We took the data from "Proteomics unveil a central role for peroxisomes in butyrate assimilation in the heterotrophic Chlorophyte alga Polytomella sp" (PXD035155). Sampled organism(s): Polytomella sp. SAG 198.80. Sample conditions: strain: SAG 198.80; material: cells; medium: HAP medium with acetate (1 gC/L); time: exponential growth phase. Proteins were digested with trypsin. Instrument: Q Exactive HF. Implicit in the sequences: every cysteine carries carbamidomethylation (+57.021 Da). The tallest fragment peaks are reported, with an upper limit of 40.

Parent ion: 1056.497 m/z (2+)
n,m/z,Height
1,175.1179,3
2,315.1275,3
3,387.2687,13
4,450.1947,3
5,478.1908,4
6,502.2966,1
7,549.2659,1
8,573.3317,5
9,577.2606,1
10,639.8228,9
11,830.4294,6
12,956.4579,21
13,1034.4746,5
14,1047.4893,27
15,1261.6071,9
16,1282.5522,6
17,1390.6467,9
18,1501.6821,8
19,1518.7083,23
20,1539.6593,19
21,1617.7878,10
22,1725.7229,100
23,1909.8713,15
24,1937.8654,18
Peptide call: AENYVQEYREQEADLVR 0.99
Monoisotopic mass: 2110.9920 Da; Matched intensity: 96%; Cleavages seen: 10 of 16; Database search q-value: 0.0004; Protein match: 60S ribosomal protein L7 (PPAR00522_LOCUS6996, A0A7S0YHE6); Location: 45-61
Peaks accounted for: 175.1179 -> y(1); 315.1275 -> b(3); 387.2687 -> y(3); 450.1947 -> a(4); 478.1908 -> b(4); 502.2966 -> y(4); 549.2659 -> a(5); 573.3317 -> y(5); 577.2606 -> b(5); 639.8228 -> y(10)^2; 830.4294 -> y(7); 956.4579 -> y(15)^2; 1047.4893 -> p-H2O^2; 1261.6071 -> y(10)-NH3; 1282.5522 -> b(10); 1390.6467 -> y(11)-NH3; 1518.7083 -> y(12)-NH3; 1539.6593 -> b(12); 1617.7878 -> y(13)-NH3; 1725.7229 -> b(14); 1909.8713 -> a(16); 1937.8654 -> b(16)